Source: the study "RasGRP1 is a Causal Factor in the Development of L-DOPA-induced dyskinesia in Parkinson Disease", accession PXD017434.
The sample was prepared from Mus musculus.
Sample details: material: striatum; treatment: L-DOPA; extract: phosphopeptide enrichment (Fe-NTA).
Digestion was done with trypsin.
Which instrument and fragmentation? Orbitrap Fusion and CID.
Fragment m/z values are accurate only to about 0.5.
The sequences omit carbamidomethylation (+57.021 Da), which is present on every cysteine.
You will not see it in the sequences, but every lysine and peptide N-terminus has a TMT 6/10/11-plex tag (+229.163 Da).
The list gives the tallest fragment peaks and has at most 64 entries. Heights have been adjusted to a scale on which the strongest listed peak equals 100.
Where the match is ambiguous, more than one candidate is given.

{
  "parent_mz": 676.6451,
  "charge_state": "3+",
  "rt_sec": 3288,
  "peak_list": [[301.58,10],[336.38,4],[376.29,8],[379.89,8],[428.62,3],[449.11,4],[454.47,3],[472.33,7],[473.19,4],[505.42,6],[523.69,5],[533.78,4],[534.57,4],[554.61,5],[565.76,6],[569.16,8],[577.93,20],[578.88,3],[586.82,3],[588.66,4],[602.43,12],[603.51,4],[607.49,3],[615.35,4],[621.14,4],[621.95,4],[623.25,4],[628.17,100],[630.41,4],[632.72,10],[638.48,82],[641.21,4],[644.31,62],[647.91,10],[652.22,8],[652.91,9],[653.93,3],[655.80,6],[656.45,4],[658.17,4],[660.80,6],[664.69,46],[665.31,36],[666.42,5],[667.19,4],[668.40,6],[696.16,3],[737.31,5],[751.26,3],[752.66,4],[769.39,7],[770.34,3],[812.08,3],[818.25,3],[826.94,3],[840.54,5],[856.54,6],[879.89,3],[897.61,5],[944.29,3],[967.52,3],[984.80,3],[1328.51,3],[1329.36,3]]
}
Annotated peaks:
376.29	y(1)
505.42	y(2)
602.43	y(3)
301.58	y(3)^2
769.39	y(4)
856.54	y(5)
897.61	b(6)
586.82	b(9)^2
630.41	b(10)^2
826.94	b(13)^2
336.38	y(4)-98^2
379.89	y(5)-98^2
668.40	y(11)-98^2
577.93	b(9)-18^2
664.69	b(11)-98^2 or y(10)-18^2
644.31	precursor-98^3
603.51	y(3) 13C
770.34	y(4) 13C
Shortlist:
1) DYSSQSSTSSS(ph)PEK (0.98)
Cleavages seen: 6 of 13
Protein: 480-kDa ankyrinG (Ank3, W6PPR4)
Residues: 2610-2623
Organism: Mus musculus
Neutral mass: 2026.913 Da